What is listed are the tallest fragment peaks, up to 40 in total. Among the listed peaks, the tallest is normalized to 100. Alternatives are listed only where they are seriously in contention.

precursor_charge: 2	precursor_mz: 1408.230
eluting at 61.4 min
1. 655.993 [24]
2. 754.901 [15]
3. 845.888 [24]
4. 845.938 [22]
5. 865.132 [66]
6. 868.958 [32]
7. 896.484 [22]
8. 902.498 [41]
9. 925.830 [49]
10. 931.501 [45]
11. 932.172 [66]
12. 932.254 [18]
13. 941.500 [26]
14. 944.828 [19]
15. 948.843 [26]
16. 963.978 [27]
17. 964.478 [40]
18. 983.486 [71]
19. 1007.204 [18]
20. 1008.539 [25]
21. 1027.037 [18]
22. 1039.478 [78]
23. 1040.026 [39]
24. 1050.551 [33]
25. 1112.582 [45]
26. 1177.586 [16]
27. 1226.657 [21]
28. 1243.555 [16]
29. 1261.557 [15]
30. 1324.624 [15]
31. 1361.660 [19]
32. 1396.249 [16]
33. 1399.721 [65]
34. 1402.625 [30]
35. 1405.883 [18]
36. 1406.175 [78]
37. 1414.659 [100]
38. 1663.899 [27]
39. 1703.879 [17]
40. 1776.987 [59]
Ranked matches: {"LAILASDINNSPNLNILPGGASEGPDPR": 0.60, "none of these": 0.40}
Measured neutral mass: 2814.445 Da
Fragment ions:
b10-NH3 1008.539
y11 1039.478
b11 1112.582
y14-H2O 1361.660
precursor-NH3^2 1399.721
b16 1663.899
y17 1703.879
b17 1776.987

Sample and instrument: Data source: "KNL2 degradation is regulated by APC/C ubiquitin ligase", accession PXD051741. The analysed material came from Arabidopsis thaliana. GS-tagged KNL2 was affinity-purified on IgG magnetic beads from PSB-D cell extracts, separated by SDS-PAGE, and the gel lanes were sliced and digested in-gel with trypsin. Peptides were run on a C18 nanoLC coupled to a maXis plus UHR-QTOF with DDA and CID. Recorded for this sample: extract: IgG bead affinity purification, in-gel tryptic digest. Protein digestion was performed with trypsin. MS/MS acquired on maXis.